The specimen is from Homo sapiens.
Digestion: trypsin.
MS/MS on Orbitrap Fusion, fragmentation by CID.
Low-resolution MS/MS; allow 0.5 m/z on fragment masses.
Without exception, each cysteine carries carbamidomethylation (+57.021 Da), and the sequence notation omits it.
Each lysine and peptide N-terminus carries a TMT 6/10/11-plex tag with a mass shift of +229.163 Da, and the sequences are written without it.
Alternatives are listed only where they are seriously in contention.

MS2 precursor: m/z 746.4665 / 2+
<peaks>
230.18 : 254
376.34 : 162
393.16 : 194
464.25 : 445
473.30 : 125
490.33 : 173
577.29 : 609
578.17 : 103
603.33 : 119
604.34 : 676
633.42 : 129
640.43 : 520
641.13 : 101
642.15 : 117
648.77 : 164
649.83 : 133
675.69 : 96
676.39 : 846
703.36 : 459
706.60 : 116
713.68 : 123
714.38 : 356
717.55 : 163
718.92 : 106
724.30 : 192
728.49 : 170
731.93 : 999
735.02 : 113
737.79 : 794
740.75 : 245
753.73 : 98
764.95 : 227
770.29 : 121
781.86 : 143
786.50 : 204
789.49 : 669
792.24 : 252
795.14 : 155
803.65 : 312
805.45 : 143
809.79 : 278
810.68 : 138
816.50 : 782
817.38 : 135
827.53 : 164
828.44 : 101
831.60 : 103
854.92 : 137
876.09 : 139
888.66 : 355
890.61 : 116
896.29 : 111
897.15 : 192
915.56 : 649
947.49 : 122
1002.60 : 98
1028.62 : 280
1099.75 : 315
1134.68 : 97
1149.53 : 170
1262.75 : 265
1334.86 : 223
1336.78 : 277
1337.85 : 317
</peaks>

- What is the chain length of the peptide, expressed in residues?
  Peptide length = 9 residues.

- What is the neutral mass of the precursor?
  Taking the proton mass 1.00728 off the m/z and then multiplying by 2 gives 1490.918 Da.

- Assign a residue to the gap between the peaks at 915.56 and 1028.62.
  The gap equals 113.06 and corresponds to leucine or isoleucine (L/I), which has a residue mass of 113.08.

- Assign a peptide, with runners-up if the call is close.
  YALVLVNNK [0.99]

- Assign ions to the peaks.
  376.34 [y(1)+ +K] | 490.33 [y(2)+ +N] | 604.34 [y(3)+ +N] | 703.36 [y(4)+ +V] | 816.50 [y(5)+ +L] | 915.56 [y(6)+ +V] | 1028.62 [y(7)+ +L] | 1099.75 [y(8)+ +A] | 393.16 [b(1)+ +Y] | 464.25 [b(2)+ +A] | 577.29 [b(3)+ +L] | 676.39 [b(4)+ +V] | 789.49 [b(5)+ +L] | 888.66 [b(6)+ +V] | 1002.60 [b(7)+ +N] | 473.30 [y(2)-NH3+] | 737.79 [prec-H2O++] | 578.17 [b(3)+ iso1] | 817.38 [y(5)+ iso1]

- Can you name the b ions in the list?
  b1, b2, b3, b4, b5, b6 and b7.

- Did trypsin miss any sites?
  No, none.